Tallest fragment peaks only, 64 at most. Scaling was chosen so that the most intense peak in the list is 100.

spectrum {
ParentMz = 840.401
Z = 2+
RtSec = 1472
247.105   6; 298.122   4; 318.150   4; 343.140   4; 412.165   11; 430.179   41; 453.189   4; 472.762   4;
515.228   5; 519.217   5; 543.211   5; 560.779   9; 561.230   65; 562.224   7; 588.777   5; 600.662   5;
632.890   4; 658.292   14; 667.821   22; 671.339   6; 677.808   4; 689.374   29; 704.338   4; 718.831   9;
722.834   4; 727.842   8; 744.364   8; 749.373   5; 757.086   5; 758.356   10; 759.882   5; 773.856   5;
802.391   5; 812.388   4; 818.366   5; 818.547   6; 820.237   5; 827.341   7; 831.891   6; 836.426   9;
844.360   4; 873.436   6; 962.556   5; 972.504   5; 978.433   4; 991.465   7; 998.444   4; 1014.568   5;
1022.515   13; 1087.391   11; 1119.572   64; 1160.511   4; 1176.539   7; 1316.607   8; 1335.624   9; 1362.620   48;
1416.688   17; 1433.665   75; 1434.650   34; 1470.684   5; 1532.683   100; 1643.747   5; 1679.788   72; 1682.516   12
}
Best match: [+42.0106]-VSSNMPWFKGWAVE - 70%; none of these - 30%
Peak identities: 689.374 y6, 836.426 y7, 1022.515 y8, 1119.572 y9, 561.230 b5, 658.292 b6, 844.360 b7, 1176.539 b10, 588.777 b10 2+, 1362.620 b11, 1433.665 b12, 671.339 y6-H2O, 1434.650 y12-NH3, 827.341 b7-NH3, 758.356 b13-NH3 2+, 831.891 precursor-NH3 2+, 1679.788 precursor, 343.140 internal-NMP

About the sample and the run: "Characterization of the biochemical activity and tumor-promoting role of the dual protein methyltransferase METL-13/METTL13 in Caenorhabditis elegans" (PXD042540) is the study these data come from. The sample derives from Caenorhabditis elegans. Protease used: Glu-C.